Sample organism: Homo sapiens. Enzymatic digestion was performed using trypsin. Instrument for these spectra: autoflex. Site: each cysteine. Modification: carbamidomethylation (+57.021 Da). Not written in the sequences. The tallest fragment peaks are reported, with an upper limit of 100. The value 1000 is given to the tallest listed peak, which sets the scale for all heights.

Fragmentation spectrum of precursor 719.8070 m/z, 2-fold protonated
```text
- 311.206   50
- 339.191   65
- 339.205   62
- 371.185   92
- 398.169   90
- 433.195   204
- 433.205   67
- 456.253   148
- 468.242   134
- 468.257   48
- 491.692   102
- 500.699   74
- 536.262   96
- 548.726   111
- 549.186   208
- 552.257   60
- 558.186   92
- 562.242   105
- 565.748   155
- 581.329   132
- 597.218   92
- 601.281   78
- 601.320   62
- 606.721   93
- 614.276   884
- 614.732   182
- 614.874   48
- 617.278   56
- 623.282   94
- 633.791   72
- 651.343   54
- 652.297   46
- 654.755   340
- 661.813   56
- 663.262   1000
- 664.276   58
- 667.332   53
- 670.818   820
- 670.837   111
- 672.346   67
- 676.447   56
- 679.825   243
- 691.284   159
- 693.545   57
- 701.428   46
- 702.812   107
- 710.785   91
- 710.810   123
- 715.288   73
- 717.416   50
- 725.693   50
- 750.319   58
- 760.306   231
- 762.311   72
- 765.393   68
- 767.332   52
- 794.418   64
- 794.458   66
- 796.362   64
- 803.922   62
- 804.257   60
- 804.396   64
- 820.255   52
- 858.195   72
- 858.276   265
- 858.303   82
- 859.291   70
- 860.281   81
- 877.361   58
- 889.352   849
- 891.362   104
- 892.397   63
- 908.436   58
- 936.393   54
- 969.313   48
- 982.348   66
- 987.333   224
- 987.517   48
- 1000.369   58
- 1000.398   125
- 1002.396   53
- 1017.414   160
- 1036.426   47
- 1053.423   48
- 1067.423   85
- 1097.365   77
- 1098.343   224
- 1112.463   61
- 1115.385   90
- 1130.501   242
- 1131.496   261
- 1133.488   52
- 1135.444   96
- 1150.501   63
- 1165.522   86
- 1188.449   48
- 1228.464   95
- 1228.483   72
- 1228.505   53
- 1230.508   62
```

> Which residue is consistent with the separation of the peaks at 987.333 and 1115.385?
A difference of 128.052 is observed; it matches glutamine (Q), residue mass 128.059.

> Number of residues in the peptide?
Peptide length = 11 residues.

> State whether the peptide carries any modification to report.
The answer is yes: phosphorylation on S6.

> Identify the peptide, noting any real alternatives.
{"LPLQES[+79.9663]EEEER": "near certain"}

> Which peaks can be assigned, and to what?
433.205: y3 +EER; 562.242: y4 +E; 691.284: y5 +E; 858.276: y6 +S[+79.9663]; 987.333: y7 +E; 1115.385: y8 +Q; 558.186: y8++; 1228.464: y9 +L; 614.732: y9++; 663.262: y10++ +P; 581.329: b5; 877.361: b7 +S[+79.9663]E; 1135.444: b9 +EE; 760.306: y6-H3PO4; 889.352: y7-H3PO4; 969.313: y7-H2O; 1017.414: y8-H3PO4; 1097.365: y8-H2O; 1098.343: y8-NH3; 549.186: y8-H2O++; 1130.501: y9-H3PO4; 565.748: y9-H3PO4++; 614.276: y10-H3PO4++; 654.755: y10-NH3++; 908.436: b8-H3PO4; 670.818: prec-H3PO4++; 710.810: prec-H2O++; 468.242: int. PLQE; 1131.496: y9-H3PO4 iso1

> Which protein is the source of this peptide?
Nuclear autoantigen Sp-100 (SP100, P23497), residues 152 to 162.

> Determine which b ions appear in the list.
b5, b7 and b9.

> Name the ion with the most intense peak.
m/z 663.262 is due to y10++, that is, the last 10 residues (PLQESEEEER), charge 2+.

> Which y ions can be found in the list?
y3, y4, y5, y6, y7, y8, y9 and y10.